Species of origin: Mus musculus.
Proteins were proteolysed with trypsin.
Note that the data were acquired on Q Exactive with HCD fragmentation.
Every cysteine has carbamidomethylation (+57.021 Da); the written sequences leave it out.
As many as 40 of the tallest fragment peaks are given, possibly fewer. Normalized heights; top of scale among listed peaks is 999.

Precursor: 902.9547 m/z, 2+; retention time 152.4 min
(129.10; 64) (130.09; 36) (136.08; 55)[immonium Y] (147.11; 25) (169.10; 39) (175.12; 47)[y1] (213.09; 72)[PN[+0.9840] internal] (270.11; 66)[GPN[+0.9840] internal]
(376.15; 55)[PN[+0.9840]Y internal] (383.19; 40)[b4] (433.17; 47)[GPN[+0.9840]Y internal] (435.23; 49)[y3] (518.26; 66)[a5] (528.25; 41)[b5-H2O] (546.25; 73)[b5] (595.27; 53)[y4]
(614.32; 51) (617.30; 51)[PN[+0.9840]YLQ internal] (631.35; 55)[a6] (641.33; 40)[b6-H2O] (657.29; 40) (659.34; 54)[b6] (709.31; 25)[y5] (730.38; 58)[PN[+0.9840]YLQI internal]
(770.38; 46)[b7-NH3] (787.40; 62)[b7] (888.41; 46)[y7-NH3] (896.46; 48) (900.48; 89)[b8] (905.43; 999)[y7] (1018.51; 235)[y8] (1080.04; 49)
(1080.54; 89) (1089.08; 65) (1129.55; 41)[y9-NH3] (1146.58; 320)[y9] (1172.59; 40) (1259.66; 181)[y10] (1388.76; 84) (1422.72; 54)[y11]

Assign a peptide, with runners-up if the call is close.
LGPN[+0.9840]YLQIPVNCPYR
Posterior probability: 95%

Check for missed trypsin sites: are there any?
Zero missed sites.